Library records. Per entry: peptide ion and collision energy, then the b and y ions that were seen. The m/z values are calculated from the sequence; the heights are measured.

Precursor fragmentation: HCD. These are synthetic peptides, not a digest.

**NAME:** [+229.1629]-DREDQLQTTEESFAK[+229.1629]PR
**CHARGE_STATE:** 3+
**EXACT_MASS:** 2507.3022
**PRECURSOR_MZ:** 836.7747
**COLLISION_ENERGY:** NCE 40
n	mz	RelativeIntensity	annotation
1	175.119	100.0	y1
2	272.172	78.3	y2
3	315.674	10.0	b3^2
4	345.197	26.7	b1
5	373.188	91.7	b4^2
6	437.217	33.3	b5^2
7	467.787	35.0	y6^2
8	493.759	11.7	b6^2
9	532.309	13.3	y7^2
10	557.788	31.7	b7^2
11	608.312	21.7	b8^2
12	697.878	13.3	y10^2
13	700.467	15.0	y4
14	745.368	61.7	b4
15	787.878	16.7	b11^2
16	934.567	38.3	y6
17	986.510	18.3	b6
18	1063.610	16.7	y7
19	1114.569	15.0	b7
20	1167.603	20.0	b16^2
21	1192.652	25.0	y8
22	1293.700	28.3	y9
23	1394.748	21.7	y10

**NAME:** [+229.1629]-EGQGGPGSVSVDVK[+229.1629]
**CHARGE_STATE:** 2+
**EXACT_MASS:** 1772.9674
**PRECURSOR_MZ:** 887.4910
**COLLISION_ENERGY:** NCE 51
n	mz	RelativeIntensity	annotation
1	359.213	100.0	b1
2	376.276	51.0	y1
3	416.234	58.0	b2
4	475.344	39.0	y2
5	544.293	49.0	b3
6	590.371	6.0	y3
7	601.314	34.0	b4
8	658.336	39.0	b5
9	689.440	2.0	y4
10	755.389	4.0	b6
11	776.472	2.0	y5
12	812.410	10.0	b7
13	899.442	8.0	b8
14	998.510	1.0	b9

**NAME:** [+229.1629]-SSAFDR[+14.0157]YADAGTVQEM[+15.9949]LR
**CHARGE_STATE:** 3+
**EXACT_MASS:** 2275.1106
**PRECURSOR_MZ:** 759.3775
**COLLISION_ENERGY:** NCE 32
n	mz	RelativeIntensity	annotation
1	175.119	14.0	y1
2	288.203	3.0	y2
3	317.202	3.0	b1
4	435.238	5.0	y3
5	454.245	8.0	b6^2
6	475.271	5.0	b3
7	564.281	2.0	y4
8	571.296	3.0	b8^2
9	622.340	6.0	b4
10	628.809	100.0	b9^2
11	664.328	4.0	b10^2
12	692.340	4.0	y5
13	692.838	3.0	b11^2
14	737.367	34.0	b5
15	743.362	10.0	b12^2
16	770.383	19.0	y13^2
17	791.408	2.0	y6
18	792.896	13.0	b13^2
19	856.926	12.0	b14^2
20	892.456	2.0	y7
21	921.447	16.0	b15^2
22	949.477	6.0	y8
23	994.965	4.0	b16^2
24	1020.514	18.0	y9
25	1051.507	3.0	b17^2

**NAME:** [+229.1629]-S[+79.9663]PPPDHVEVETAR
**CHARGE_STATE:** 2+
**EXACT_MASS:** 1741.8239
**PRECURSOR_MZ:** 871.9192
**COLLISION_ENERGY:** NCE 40
n	mz	RelativeIntensity	annotation
1	175.119	33.0	y1
2	246.156	7.0	y2
3	347.204	23.0	y3
4	397.169	64.0	b1
5	470.710	6.0	b6^2
6	476.246	9.0	y4
7	520.244	3.0	b7^2
8	575.315	31.0	y5
9	576.786	11.0	y10^2
10	584.766	4.0	b8^2
11	625.312	35.0	y11^2
12	673.839	11.0	y12^2
13	704.357	13.0	y6
14	940.485	100.0	y8
15	1055.512	8.0	y9
16	1152.564	28.0	y10
17	1249.617	34.0	y11
18	1346.670	47.0	y12

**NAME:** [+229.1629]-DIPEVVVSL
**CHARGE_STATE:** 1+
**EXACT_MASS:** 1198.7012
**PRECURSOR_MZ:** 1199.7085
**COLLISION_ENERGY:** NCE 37
n	mz	RelativeIntensity	annotation
1	219.134	1.0	y2
2	345.197	100.0	b1
3	458.281	51.0	b2
4	555.334	6.0	b3
5	684.377	51.0	b4
6	783.445	29.0	b5
7	882.513	15.0	b6
8	981.582	3.0	b7

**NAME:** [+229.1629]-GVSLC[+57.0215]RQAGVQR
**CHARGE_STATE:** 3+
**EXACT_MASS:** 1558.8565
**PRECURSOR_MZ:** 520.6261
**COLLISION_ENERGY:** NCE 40
n	mz	RelativeIntensity	annotation
1	175.119	100.0	y1
2	287.192	8.0	b1
3	303.178	7.0	y2
4	386.260	27.0	b2
5	402.246	6.0	y3
6	451.758	9.0	b6^2
7	459.267	17.0	y4
8	473.292	29.0	b3
9	515.787	3.0	b7^2
10	530.305	20.0	y5
11	579.816	29.0	b9^2
12	586.376	16.0	b4
13	587.809	3.0	y10^2
14	629.350	12.0	b10^2
15	658.363	19.0	y6
16	693.380	12.0	b11^2
17	746.407	7.0	b5
18	1158.625	3.0	b9

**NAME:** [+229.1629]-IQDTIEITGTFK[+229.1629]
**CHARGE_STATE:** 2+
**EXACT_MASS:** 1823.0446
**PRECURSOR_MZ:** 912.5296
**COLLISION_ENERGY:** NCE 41
n	mz	RelativeIntensity	annotation
1	343.254	55.0	b1
2	376.276	47.0	y1
3	471.313	29.0	b2
4	523.344	30.0	y2
5	586.340	100.0	b3
6	624.392	12.0	y3
7	681.413	29.0	y4
8	687.387	51.0	b4
9	782.461	39.0	y5
10	800.472	27.0	b5
11	895.545	14.0	y6
12	929.514	60.0	b6
13	1024.588	13.0	y7
14	1042.598	13.0	b7
15	1137.672	4.0	y8
16	1143.646	4.0	b8
17	1200.667	3.0	b9
18	1238.719	6.0	y9
19	1301.715	2.0	b10
20	1353.746	2.0	y10
21	1481.805	2.0	y11

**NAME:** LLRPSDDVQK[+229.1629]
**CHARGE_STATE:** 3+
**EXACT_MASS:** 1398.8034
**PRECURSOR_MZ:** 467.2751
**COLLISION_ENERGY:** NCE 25
n	mz	RelativeIntensity	annotation
1	227.175	3.0	b2
2	252.671	14.0	y2^2
3	302.205	3.0	y3^2
4	341.698	1.0	b6^2
5	376.276	58.0	y1
6	383.277	6.0	b3
7	399.211	19.0	b7^2
8	448.745	16.0	b8^2
9	504.334	83.0	y2
10	509.274	2.0	y7^2
11	512.775	3.0	b9^2
12	587.325	6.0	y8^2
13	603.403	2.0	y3
14	643.867	4.0	y9^2
15	682.388	5.0	b6
16	797.415	100.0	b7
17	896.484	24.0	b8

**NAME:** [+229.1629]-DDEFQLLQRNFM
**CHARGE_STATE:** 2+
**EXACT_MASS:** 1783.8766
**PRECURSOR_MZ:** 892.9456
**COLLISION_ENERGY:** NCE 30
n	mz	RelativeIntensity	annotation
1	150.058	2.0	y1
2	297.127	7.0	y2
3	345.197	49.0	b1
4	411.170	3.0	y3
5	460.224	100.0	b2
6	567.271	15.0	y4
7	589.267	40.0	b3
8	687.864	50.0	b9^2
9	695.329	18.0	y5
10	736.335	20.0	b4
11	744.886	35.0	b10^2
12	808.413	17.0	y6
13	818.420	49.0	b11^2
14	864.394	49.0	b5
15	921.497	16.0	y7
16	977.478	43.0	b6
17	1049.556	8.0	y8
18	1090.562	29.0	b7
19	1196.625	20.0	y9
20	1218.620	10.0	b8
21	1325.667	36.0	y10
22	1440.694	20.0	y11

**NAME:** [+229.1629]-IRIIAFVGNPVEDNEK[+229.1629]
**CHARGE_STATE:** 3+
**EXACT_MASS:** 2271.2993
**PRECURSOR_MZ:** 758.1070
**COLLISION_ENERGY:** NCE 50
n	mz	RelativeIntensity	annotation
1	250.181	36.0	b2^2
2	253.163	8.0	y2^2
3	306.723	13.0	b3^2
4	343.254	80.0	b1
5	363.265	18.0	b4^2
6	376.276	100.0	y1
7	398.784	28.0	b5^2
8	472.318	35.0	b6^2
9	499.355	40.0	b2
10	505.318	22.0	y2
11	521.852	7.0	b7^2
12	550.363	18.0	b8^2
13	607.385	12.0	b9^2
14	612.439	12.0	b3
15	619.361	34.0	y3
16	725.523	16.0	b4
17	734.388	14.0	y4
18	796.561	34.0	b5
19	863.431	18.0	y5
20	943.629	28.0	b6
21	962.499	5.0	y6
22	1042.698	5.0	b7
23	1099.719	14.0	b8
24	1213.762	20.0	b9

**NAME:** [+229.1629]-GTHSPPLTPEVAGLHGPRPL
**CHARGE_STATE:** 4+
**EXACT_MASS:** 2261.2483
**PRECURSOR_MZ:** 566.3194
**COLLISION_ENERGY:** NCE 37
n	mz	RelativeIntensity	annotation
1	229.155	11.0	y2
2	263.153	51.0	b3^2
3	287.192	5.0	b1
4	306.669	53.0	b4^2
5	338.698	44.0	y6^2
6	355.195	32.0	b5^2
7	388.239	34.0	b2
8	395.240	3.0	y7^2
9	403.722	5.0	b6^2
10	414.903	6.0	y12^3
11	423.751	6.0	y8^2
12	459.269	12.0	y9^2
13	460.264	13.0	b7^2
14	482.309	27.0	y4
15	508.804	16.0	y10^2
16	510.787	12.0	b8^2
17	518.631	11.0	y15^3
18	525.298	65.0	b3
19	539.330	100.0	y5
20	550.982	35.0	y16^3
21	559.314	1.0	b9^2
22	573.325	7.0	y11^2
23	594.323	27.0	b16^3
24	612.330	92.0	b4
25	621.851	79.0	y12^2
26	623.835	20.0	b10^2
27	659.362	5.0	y19^3
28	672.375	32.0	y13^2
29	673.369	15.0	b11^2
30	676.389	63.0	y6
31	708.888	3.0	b12^2
32	709.383	3.0	b5
33	728.917	10.0	y14^2
34	737.399	4.0	b13^2
35	777.444	18.0	y15^2
36	789.473	8.0	y7
37	806.436	2.0	b6
38	825.970	21.0	y16^2
39	846.494	38.0	y8
40	862.470	8.0	b15^2
41	917.532	41.0	y9
42	919.520	9.0	b7
43	1016.600	19.0	y10
44	1020.568	4.0	b8
45	1145.643	8.0	y11
46	1242.695	45.0	y12
47	1343.743	7.0	y13
48	1345.731	2.0	b11
49	1456.827	2.0	y14
50	1553.880	1.0	y15